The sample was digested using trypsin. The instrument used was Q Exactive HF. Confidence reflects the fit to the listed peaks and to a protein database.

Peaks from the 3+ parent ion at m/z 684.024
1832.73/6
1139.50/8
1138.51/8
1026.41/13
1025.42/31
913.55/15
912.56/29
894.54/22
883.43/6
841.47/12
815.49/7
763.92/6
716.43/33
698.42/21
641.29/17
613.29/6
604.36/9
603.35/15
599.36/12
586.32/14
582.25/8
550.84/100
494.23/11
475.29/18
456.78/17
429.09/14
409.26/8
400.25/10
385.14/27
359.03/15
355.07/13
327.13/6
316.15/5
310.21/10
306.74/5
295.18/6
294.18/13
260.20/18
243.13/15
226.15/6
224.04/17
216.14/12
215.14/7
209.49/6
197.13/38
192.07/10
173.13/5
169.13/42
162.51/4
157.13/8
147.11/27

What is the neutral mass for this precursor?
2049.050 Da, obtained as 3 × (m/z − 1.00728).

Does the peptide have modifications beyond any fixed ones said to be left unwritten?
None.

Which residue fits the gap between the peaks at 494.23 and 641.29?
Here the gap is 147.06, a match for phenylalanine (F) with its residue mass of 147.07.

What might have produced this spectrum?
SKYDFPGDDIPVIQGSALK
Estimated probability: 0.99
Could also be: none found

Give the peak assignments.
147.11: y1, 216.14: b2, 260.20: y2, 310.21: internal IPV, 385.14: internal PGDD, 400.25: y4-H2O, 456.78: y9^2, 475.29: y5, 494.23: b4, 586.32: y6-NH3, 603.35: y6, 641.29: b5, 698.42: y7-H2O, 716.43: y7, 894.54: y9-H2O, 912.56: y9, 1025.42: b9, 1138.51: b10

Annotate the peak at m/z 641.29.
Peak m/z 641.29 -> b5: the first 5 residues (SKYDF), charge 1+.

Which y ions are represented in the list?
y1, y2, y5, y6, y7 and y9.

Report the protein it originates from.
Elongation factor Tu (tuf, A0A2Z6AV83), residues 159 to 177.